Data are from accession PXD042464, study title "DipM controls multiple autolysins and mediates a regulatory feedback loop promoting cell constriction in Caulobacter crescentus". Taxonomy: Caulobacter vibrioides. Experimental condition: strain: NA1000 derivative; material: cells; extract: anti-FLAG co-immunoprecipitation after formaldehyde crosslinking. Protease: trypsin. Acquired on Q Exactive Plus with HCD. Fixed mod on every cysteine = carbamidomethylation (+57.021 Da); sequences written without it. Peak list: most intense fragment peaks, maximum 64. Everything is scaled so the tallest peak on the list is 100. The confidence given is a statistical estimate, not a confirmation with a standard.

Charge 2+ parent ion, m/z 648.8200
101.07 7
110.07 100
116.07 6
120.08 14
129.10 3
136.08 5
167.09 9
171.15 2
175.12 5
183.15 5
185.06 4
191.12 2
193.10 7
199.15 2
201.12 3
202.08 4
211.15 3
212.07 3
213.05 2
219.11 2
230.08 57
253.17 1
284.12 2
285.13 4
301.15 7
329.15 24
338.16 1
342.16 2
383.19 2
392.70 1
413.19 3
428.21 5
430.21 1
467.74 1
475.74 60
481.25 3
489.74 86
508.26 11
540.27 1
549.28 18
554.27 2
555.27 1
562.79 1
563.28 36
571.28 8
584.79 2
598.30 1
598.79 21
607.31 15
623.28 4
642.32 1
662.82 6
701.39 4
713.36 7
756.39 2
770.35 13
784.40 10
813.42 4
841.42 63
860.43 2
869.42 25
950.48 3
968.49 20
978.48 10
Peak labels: 175.12 y1 | 508.26 y4 | 623.28 y5 | 770.35 y6 | 869.42 y7 | 968.49 y8 | 230.08 b2 | 329.15 b3 | 428.21 b4 | 950.48 y8-18 | 475.74 y8-18(2+) | 212.07 b2-18 | 213.05 b2-17 | 202.08 a2 | 301.15 a3 | 120.08 imm. F
Candidate: DNVVVFDTTMR, very likely, 90%
PTMs: none
Elemental formula: C55H89N15O19S
Calculated mass: 1295.6180 Da
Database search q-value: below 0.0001
Observed mass: 1295.625 Da
Residues whose order the peaks leave open: D1-N2, T8-M10